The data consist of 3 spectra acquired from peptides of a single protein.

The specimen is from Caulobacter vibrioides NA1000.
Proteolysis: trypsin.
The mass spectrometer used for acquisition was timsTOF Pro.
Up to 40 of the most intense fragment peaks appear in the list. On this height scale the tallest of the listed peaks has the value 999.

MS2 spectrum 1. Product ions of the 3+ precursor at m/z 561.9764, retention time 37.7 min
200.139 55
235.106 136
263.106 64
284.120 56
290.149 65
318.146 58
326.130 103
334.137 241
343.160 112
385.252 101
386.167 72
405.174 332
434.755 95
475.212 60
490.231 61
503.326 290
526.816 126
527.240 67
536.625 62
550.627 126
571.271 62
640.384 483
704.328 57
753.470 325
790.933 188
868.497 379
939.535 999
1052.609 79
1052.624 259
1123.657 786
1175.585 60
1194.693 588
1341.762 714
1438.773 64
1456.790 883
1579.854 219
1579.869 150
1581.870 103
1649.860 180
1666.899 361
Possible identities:
#1 NLDFAAIADIHSIKR (confidence 99%)
Fragment ions:
m/z 939.535: y8
m/z 1456.790: y13
m/z 1123.657: y10
m/z 1341.762: y12
m/z 1194.693: y11
m/z 640.384: y5
m/z 868.497: y7
m/z 405.174: int DFAA
m/z 753.470: y6
m/z 503.326: y4
m/z 1052.624: y9
m/z 334.137: int DFA
m/z 526.816: y9^2+
m/z 343.160: b3
m/z 326.130: b3-NH3
m/z 434.755: y7^2+
m/z 290.149: int FAA
m/z 1438.773: y13-H2O
m/z 490.231: b4
m/z 200.139: a2

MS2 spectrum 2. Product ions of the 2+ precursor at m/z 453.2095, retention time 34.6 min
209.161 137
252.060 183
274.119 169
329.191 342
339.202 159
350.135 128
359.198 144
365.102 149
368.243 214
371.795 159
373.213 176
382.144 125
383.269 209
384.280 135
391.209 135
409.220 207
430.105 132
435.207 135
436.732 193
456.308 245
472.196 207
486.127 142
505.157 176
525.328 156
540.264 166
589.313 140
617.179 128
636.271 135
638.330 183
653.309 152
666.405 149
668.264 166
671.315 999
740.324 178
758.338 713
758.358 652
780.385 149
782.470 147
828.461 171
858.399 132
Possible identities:
#1 FSDFFSR (confidence 98%)
Fragment ions:
m/z 671.315: y5
m/z 758.338: y6
m/z 409.220: y3
m/z 740.324: y6-H2O
m/z 653.309: y5-H2O
m/z 391.209: y3-H2O
m/z 350.135: b3

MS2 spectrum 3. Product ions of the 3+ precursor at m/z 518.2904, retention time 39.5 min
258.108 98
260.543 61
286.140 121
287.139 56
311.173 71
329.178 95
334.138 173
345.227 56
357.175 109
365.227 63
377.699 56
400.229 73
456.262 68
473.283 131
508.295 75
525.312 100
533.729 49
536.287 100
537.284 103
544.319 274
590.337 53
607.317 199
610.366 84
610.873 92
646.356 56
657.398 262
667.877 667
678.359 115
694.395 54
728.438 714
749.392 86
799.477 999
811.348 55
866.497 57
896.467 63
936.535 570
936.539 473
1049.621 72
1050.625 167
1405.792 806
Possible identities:
#1 FADAVLHAALAQAVR (confidence 99%)
Fragment ions:
m/z 799.477: y8
m/z 1405.792: y14
m/z 728.438: y7
m/z 667.877: y13^2+
m/z 936.539: y9
m/z 544.319: y5
m/z 657.398: y6
m/z 334.138: b3
m/z 473.283: y4
m/z 286.140: int DAV
m/z 357.175: int ADAV
m/z 525.312: y10^2+
m/z 258.108: int ADA
m/z 610.873: y12^2+ iso1
m/z 610.366: y12^2+
m/z 1049.621: y10
m/z 456.262: y4-NH3
m/z 896.467: b9
m/z 345.227: y3
m/z 377.699: b7^2+
m/z 694.395: y14-H2O^2+

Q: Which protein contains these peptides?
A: Bifunctional glutamine synthetase adenylyltransferase/adenylyl-removing enzyme (glnE, Q9A4S7).

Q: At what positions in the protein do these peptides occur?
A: FADAVLHAALAQAVR (161-175), NLDFAAIADIHSIKR (326-340), FSDFFSR (565-571).

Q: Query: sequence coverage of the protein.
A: Residues covered: 37; residues in the protein: 986; coverage: 4%.